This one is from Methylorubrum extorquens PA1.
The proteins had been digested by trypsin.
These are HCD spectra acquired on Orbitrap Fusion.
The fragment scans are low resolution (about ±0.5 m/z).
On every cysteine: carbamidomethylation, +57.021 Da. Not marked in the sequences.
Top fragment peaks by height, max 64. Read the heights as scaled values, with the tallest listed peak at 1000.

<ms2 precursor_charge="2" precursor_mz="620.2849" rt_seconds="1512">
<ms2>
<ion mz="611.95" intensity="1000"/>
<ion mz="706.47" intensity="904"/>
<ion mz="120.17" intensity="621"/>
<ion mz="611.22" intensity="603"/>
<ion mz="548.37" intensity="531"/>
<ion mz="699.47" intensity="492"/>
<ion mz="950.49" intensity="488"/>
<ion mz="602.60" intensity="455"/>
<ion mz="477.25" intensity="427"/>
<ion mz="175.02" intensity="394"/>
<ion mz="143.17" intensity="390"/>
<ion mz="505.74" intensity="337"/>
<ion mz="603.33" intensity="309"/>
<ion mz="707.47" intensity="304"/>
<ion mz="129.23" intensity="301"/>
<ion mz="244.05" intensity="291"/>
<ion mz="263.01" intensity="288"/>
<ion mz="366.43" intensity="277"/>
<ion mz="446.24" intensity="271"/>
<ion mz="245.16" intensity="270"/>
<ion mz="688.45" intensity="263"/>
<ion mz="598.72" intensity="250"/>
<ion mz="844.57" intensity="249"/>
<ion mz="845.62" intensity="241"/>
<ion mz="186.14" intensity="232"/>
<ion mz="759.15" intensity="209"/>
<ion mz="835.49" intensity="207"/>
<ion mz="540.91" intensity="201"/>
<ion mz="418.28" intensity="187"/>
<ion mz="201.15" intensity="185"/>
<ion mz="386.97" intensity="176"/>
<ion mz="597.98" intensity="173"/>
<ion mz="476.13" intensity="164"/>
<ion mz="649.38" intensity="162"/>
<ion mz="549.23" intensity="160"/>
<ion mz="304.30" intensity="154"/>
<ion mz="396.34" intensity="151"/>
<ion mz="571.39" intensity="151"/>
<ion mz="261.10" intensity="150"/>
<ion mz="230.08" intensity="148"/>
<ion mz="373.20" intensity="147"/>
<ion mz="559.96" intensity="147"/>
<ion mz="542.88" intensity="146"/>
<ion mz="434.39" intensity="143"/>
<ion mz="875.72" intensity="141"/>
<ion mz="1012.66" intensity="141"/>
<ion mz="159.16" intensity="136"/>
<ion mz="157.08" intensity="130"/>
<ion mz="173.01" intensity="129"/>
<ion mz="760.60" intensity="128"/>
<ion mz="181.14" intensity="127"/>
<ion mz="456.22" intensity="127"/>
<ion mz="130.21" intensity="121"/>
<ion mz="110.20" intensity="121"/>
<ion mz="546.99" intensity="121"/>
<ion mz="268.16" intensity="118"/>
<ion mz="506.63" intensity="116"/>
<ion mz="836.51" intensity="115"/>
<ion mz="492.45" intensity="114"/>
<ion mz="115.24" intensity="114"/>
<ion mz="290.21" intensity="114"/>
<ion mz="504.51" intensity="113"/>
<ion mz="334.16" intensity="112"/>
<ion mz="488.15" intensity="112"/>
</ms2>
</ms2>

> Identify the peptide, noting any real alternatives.
AAFDEGTASSAGR
Match probability: 0.99

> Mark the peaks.
115.24 is a2 | 120.17 is immonium F | 143.17 is b2 | 157.08 is y1-H2O | 175.02 is y1 | 290.21 is b3 | 418.28 is y9++ | 477.25 is y5 | 548.37 is y6 | 549.23 is y6 isotope | 611.22 is precursor-H2O++ | 649.38 is y7 | 688.45 is y8-H2O | 706.47 is y8 | 707.47 is y8 isotope | 835.49 is y9 | 836.51 is y9 isotope | 950.49 is y10

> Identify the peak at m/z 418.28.
What appears at m/z 418.28 is y9++, namely the last 9 residues (EGTASSAGR), charge 2+.

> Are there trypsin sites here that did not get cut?
The peptide contains none.

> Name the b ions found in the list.
b2 and b3.

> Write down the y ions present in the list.
y1, y5, y6, y7, y8, y9 and y10.